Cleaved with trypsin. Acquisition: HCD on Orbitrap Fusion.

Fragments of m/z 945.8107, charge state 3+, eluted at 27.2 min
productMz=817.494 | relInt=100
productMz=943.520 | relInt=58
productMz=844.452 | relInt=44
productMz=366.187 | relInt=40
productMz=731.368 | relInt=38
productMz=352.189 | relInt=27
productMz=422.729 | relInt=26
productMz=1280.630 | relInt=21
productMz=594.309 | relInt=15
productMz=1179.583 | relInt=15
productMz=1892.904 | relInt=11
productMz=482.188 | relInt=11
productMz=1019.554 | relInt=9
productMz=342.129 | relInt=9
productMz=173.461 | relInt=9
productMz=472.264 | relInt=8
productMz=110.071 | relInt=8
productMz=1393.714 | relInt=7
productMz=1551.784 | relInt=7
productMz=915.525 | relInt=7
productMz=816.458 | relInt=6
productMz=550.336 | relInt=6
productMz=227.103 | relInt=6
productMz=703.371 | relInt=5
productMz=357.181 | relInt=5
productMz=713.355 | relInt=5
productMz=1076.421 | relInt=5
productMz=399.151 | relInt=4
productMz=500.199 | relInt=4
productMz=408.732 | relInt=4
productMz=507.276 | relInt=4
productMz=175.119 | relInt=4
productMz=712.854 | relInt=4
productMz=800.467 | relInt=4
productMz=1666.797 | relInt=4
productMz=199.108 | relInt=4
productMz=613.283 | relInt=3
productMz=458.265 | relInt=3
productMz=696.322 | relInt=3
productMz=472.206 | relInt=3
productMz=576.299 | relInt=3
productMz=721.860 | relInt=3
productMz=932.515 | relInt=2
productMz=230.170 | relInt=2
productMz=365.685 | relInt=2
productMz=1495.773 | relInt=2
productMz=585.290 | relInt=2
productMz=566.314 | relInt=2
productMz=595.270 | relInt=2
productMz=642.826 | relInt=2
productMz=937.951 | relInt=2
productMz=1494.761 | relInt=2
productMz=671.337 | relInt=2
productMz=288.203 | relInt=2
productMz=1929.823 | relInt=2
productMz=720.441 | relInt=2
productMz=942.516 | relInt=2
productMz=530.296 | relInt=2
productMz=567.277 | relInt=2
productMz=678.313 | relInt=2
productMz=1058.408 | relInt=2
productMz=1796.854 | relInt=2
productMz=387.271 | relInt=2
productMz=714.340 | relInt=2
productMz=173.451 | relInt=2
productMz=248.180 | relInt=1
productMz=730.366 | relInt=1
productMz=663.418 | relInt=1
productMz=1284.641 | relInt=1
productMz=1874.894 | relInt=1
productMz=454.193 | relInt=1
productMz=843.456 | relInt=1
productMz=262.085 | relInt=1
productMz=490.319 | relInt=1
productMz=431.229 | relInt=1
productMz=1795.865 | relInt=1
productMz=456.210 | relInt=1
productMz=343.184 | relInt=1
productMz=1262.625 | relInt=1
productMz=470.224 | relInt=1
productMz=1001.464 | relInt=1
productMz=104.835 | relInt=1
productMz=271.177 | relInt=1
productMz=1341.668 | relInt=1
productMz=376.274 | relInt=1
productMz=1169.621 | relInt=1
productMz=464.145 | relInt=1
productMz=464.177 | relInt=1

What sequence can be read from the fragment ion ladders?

Precursor (3+) at m/z 945.8107: neutral mass 2834.410 Da.

y ions, from the C-terminus, starting at water plus a proton (19.018):
y1 175.119: +156.101 = R
y2 288.203: +113.084 = L/I
y3 387.271: +99.068 = V
y4 550.336: +163.065 = Y
y5 663.418: +113.082 = L/I
y6 720.441: +57.023 = G
y7 817.494: +97.053 = P
y8 932.515: +115.021 = D
y9 1019.554: +87.039 = S
y10 1179.583: +160.029 = C(+57.02)
y11 1280.630: +101.047 = T
y12 1393.714: +113.084 = L/I
y13 1494.761: +101.047 = T
y14 1551.784: +57.023 = G
y15 1666.797: +115.013 = D
y17 1892.904: +226.107 = perhaps E + P (order unknown)
What remains between the final y ion and the whole peptide (MH+)? 942.51 = unidentified residues

b ladder from the N-terminus, baseline proton = 1.007:
b2 507.276: +506.269 = perhaps N + Y, after taking off the terminal +229.16 (order unknown)
b3 594.309: +87.033 = S
b4 731.368: +137.059 = H
b5 844.452: +113.084 = L/I
b6 943.520: +99.068 = V
b8 1169.621: +226.101 = perhaps E + P (order unknown)
b9 1284.641: +115.020 = D
b10 1341.668: +57.027 = G

Result: {506.269}SHLV{226.101}DGTLTC[Carbamidomethyl]SDPGLYVLR, incomplete where a mass is shown. Any L could be I.

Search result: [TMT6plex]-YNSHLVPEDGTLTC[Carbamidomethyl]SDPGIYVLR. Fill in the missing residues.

Gap 506.269 -> [TMT6plex]-YN (506.269)
Gap 226.101 -> PE (226.095)
Whole peptide: calculated 2834.411 Da, measured 2834.410.

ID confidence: 99%
Ions assigned: 110.071: immonium H; 175.119: y(1); 199.108: int PE-28; 227.103: int PE; 230.170: intact tag; 262.085: int TC[Carbamidomethyl]; 271.177: y(2)-17; 288.203: y(2); 342.129: int PED; 357.181: b(4)-18^2+; 366.187: b(4)^2+; 387.271: y(3); 399.151: int PEDG; 422.729: b(5)^2+; 431.229: int PGIY; 464.145: int TC[Carbamidomethyl]SD; 472.264: b(6)^2+; 500.199: int PEDGT; 507.276: b(2); 530.296: int PGIYV; 550.336: y(4); 566.314: a(3); 576.299: b(3)-18; 594.309: b(3); 613.283: int PEDGTL; 642.826: b(9)^2+; 663.418: y(5); 671.337: b(10)^2+; 703.371: a(4); 712.854: b(11)-18^2+; 713.355: b(4)-18; 714.340: b(4)-17; 720.441: y(6); 721.860: b(11)^2+; 731.368: b(4); 800.467: y(7)-17; 816.458: a(5); 817.494: y(7); 844.452: b(5); 915.525: a(6); 932.515: y(8); 937.951: y(17)-18^2+; 943.520: b(6); 1001.464: b(16)-17^2+; 1019.554: y(9); 1169.621: b(8); 1179.583: y(10); 1262.625: y(11)-18; 1280.630: y(11); 1284.641: b(9); 1341.668: b(10); 1393.714: y(12); 1494.761: y(13); 1495.773: y(13) 13C; 1551.784: y(14); 1666.797: y(15); 1795.865: y(16); 1796.854: y(16) 13C; 1874.894: y(17)-18; 1892.904: y(17)